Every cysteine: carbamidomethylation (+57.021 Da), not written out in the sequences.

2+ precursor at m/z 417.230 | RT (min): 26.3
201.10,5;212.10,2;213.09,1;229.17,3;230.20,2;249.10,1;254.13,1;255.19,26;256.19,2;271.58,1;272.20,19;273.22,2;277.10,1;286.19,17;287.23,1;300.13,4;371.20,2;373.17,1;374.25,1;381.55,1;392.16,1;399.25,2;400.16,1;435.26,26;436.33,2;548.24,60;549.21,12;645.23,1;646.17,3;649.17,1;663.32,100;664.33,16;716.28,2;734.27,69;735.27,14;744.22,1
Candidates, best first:
* VADLYPR (0.99)
Mods: none
Molecular formula: C38H60N10O11
Monoisotopic mass: 832.4443 Da
Share of listed intensity explained: 90%
Backbone bonds with an ion: 5 of 6
Protein match: Para-nitrobenzyl esterase (pnbA, P37967)
Location: 343-349
Species: Bacillus subtilis
Order not fixed by the main ion series: P6-R7
Fragment assignments:
y5	663.32
y6	734.27
y4	548.24
y2-NH3	255.19
y3	435.26
y2	272.20
b3	286.19
y5 13C	664.33
y6 13C	735.27
y4 13C	549.21
y6-H2O	716.28
b4	399.25
y3 13C	436.33
a4	371.20

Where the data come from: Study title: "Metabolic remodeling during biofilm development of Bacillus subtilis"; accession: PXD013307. The sample is from Bacillus subtilis subsp. subtilis NCIB 3610 = ATCC 6051 = DSM 10. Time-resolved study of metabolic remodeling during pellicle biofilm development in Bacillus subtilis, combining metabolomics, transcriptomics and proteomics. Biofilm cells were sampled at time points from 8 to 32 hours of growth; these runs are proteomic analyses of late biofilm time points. Sample conditions: strain: NCIB 3610; material: pellicle biofilm cells; time: 32 h. The digestion used trypsin. Spectra were acquired by HCD fragmentation. Low-resolution MS/MS; allow 0.5 m/z on fragment masses.